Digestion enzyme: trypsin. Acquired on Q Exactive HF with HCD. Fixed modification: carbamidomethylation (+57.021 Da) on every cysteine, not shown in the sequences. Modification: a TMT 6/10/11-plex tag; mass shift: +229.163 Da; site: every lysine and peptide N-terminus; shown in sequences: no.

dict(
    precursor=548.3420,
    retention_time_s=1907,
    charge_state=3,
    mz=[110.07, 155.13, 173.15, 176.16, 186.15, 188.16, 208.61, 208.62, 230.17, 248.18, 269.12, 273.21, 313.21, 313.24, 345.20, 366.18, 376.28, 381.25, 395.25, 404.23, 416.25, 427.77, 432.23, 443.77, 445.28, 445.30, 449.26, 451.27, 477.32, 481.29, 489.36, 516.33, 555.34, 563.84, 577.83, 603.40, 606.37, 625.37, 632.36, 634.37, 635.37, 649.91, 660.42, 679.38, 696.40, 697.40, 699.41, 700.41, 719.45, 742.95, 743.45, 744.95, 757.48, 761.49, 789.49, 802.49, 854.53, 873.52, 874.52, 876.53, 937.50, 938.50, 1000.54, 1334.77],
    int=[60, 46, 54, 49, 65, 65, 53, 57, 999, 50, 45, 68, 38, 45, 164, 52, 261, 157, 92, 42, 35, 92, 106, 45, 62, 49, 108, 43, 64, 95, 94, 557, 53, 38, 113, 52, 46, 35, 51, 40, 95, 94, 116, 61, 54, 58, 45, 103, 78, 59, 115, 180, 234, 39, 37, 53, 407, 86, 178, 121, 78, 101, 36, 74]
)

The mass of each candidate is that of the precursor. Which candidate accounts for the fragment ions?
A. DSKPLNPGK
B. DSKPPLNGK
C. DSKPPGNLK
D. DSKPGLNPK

DSKPPGNLK, candidate C.

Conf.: confident
Identified fragments: [(230.17, "tag ion"), (269.12, "PGN internal"), (345.20, "b1"), (366.18, "PPGN internal"), (376.28, "y1"), (395.25, "b3(2+)"), (404.23, "a2"), (427.77, "y6(2+)"), (432.23, "b2"), (443.77, "b4(2+)"), (489.36, "y2"), (577.83, "b7(2+)"), (603.40, "y3"), (625.37, "b8-H2O(2+)"), (634.37, "b8(2+)"), (649.91, "y8(2+)"), (660.42, "y4"), (757.48, "y5"), (761.49, "a3"), (789.49, "b3"), (854.53, "y6")]